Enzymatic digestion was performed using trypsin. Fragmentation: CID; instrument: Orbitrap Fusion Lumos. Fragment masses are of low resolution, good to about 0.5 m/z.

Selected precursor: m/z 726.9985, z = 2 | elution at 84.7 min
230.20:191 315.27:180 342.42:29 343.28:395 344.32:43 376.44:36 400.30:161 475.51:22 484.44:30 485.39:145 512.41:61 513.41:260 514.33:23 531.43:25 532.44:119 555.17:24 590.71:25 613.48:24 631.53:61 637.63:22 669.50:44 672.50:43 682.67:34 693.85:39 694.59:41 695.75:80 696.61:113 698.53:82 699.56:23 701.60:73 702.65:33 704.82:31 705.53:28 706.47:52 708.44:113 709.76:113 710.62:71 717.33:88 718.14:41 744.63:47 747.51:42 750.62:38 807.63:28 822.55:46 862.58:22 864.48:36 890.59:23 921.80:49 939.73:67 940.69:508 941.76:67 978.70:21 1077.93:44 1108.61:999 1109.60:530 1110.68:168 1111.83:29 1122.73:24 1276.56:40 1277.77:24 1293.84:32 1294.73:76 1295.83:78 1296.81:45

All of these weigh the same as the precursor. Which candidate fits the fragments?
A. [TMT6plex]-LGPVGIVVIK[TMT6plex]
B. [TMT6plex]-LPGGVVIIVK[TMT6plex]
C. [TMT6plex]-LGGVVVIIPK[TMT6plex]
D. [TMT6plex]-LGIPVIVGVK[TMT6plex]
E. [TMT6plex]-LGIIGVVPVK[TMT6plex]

D

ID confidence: very strong
Assigned peaks: 940.69 y7+ | 343.28 b1+ | 513.41 b3+ | 315.27 a1+ | 400.30 b2+ | 485.39 a3+ | 532.44 y3+ | 941.76 y7+ isotope | 631.53 y4+ | 921.80 b7+ | 744.63 y5+ | 822.55 b6+ | 376.44 y1+ | 613.48 y4-H2O+ | 475.51 y2+ | 978.70 b8+